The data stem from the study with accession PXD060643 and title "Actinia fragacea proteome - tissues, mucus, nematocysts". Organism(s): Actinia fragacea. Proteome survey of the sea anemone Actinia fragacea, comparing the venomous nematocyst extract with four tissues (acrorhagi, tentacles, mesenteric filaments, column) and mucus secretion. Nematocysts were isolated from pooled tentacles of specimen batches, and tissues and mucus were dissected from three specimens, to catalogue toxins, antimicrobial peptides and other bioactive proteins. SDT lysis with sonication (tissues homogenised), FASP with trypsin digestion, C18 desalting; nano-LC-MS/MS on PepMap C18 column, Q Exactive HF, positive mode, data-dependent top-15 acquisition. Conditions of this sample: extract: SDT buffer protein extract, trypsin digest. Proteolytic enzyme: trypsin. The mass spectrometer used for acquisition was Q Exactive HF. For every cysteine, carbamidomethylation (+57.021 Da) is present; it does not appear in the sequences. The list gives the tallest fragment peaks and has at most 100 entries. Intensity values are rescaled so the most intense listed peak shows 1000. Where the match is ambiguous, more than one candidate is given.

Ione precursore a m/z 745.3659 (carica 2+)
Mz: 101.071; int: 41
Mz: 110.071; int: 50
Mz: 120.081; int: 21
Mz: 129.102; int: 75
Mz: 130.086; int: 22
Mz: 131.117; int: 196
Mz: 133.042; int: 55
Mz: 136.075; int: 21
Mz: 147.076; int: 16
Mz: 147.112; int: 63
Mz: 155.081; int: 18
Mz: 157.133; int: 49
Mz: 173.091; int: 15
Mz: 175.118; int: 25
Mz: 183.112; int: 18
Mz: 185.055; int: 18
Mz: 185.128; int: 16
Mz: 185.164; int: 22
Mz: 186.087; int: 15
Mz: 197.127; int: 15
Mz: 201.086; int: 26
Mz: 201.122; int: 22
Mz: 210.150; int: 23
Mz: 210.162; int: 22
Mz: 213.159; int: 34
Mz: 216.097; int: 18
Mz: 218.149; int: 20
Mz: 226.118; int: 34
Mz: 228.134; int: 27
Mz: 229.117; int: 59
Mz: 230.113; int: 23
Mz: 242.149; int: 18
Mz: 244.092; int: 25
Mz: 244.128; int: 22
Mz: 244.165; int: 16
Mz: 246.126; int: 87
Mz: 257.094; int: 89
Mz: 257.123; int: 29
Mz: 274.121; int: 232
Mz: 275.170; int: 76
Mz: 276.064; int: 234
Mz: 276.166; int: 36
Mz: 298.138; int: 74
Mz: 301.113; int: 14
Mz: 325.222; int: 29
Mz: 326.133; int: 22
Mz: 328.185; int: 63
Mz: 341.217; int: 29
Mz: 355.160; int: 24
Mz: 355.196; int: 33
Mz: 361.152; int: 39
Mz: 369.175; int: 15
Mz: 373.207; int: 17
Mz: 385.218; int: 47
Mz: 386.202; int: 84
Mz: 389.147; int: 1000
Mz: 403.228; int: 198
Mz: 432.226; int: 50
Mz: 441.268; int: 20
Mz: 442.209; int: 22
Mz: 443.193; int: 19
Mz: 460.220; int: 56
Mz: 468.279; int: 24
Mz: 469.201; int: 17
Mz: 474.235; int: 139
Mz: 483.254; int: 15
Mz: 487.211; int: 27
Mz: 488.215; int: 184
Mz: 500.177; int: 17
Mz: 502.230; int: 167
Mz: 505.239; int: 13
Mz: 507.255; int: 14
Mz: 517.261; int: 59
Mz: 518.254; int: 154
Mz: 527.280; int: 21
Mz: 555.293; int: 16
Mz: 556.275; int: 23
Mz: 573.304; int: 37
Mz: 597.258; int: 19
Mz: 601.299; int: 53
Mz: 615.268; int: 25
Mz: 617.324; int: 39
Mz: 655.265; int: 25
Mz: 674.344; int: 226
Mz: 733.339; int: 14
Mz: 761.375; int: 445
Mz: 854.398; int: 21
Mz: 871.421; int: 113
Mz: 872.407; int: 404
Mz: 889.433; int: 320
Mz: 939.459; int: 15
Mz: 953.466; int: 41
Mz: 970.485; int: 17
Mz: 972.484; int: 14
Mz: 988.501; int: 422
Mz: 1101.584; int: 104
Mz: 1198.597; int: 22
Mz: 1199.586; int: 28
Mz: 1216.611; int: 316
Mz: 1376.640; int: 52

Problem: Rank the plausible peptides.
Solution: ICDLVQSGVDQGAK, probability 0.99

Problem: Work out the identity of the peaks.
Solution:
Imm-Q	101.071
y1-H2O	129.102
y1-NH3	130.086
Imm-C(cam)	133.042
y1	147.112
internal-LV-CO	185.164
internal-QG	186.087
y2-NH3	201.122
internal-LV	213.159
internal-QS	216.097
y2	218.149
internal-SGV-H2O	226.118
internal-VQ	228.134
internal-DL	229.117
internal-DQ	244.092
internal-SGV	244.128
a2	246.126
internal-QGA	257.123
b2	274.121
y3	275.170
internal-CD	276.064
internal-DQG	301.113
internal-DLV	328.185
internal-LVQ	341.217
a3	361.152
y4-H2O	385.218
y4-NH3	386.202
b3	389.147
y4	403.228
a4	474.235
internal-CDLV	488.215
b4	502.230
y5	518.254
a5	573.304
b5	601.299
y6	617.324
y7	674.344
y8	761.375
y9-H2O	871.421
y9-NH3	872.407
y9	889.433
y10-H2O	970.485
b9	972.484
y10	988.501
y11	1101.584
y12-H2O	1198.597
y12-NH3	1199.586
y12	1216.611
y13	1376.640

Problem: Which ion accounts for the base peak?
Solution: The ion b3 accounts for m/z 389.147: the first 3 residues (ICD), charge 1+.

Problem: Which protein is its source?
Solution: methylmalonate-semialdehyde dehydrogenase (CoA acylating) (LOC116297478, A0A6P8IA40, Actinia tenebrosa), residues 357 to 370.

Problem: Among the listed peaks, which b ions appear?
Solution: b2, b3, b4, b5 and b9.

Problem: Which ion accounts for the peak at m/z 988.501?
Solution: m/z 988.501 is assigned as y10, that is, the last 10 residues (VQSGVDQGAK), charge 1+.